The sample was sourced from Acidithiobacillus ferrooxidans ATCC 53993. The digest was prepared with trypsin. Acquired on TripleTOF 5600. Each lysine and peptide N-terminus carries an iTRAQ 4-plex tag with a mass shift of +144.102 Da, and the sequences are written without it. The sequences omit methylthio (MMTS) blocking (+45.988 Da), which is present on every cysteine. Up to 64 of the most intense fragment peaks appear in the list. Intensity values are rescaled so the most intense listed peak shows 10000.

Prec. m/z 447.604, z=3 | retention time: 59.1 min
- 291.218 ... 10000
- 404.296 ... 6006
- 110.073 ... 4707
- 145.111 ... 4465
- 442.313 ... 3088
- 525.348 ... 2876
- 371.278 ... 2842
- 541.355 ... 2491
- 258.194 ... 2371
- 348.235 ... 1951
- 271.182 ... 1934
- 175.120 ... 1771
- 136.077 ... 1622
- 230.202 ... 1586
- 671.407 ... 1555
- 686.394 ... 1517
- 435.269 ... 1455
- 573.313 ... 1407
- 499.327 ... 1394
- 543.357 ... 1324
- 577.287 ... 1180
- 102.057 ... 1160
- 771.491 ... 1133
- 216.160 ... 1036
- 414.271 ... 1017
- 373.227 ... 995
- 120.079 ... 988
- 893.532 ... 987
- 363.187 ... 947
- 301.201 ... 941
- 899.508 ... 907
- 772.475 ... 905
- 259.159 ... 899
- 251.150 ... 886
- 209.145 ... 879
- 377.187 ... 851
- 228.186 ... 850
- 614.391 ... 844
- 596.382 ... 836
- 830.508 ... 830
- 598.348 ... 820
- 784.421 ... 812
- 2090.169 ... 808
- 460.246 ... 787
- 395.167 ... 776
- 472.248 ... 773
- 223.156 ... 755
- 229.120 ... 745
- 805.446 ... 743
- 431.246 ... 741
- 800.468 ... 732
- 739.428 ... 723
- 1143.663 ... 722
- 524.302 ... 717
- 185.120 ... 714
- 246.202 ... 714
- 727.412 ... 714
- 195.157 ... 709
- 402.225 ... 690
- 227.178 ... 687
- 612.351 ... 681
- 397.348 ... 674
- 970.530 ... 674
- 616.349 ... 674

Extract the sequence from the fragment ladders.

The neutral mass of the precursor (m/z 447.604, 3+) is 1339.790 Da.

Reading the y ions from the C-terminus, with water plus a proton (19.018) as the start:
y1 291.218: +272.200 = K(+144.10)
y2 404.296: +113.078 = L/I
y3 541.355: +137.059 = H
y5 727.412: +186.057 = perhaps A + D, or E + G (order unknown)
y7 899.508: +172.096 = perhaps A + T (order unknown)
y8 970.530: +71.022 = A
How far from the last y ion to MH+? 370.27 = perhaps L/I + L/I, after taking off the terminal +144.10

b ions: N-terminus first, starting mass one proton (1.007):
b1 258.194: +257.187 = L/I with the terminal +144.10
b2 371.278: +113.084 = L/I
b3 442.313: +71.035 = A
b4 543.357: +101.044 = T
b5 614.391: +71.034 = A
b ion 800.468: +186.077 = perhaps W, or A + D, or E + G (order unknown)
From the last b ion to the whole peptide (MH+ - H2O): 522.32 = an unresolved gap

Partial sequence: LLATA[gap 186.077]HLK. L stands for leucine or isoleucine, which have the same mass.

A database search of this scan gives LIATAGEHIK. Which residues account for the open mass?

GE accounts for the 186.077 gap (calc. 186.064).
Total: 1339.807 Da calculated, 1339.790 Da from the precursor.

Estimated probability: 0.99
Matched peaks: H immonium (110.073), int. HI-CO (223.156), a1 (230.202), int. HI (251.150), b1 (258.194), y3^2 (271.182), y1 (291.218), b2 (371.278), int. AGEH (395.167), y2 (404.296), b3 (442.313), b4-H2O (525.348), y3 (541.355), b4 (543.357), b5-H2O (596.382), b5 (614.391), y5 (727.412), b7 (800.468), y7 (899.508), y8 (970.530)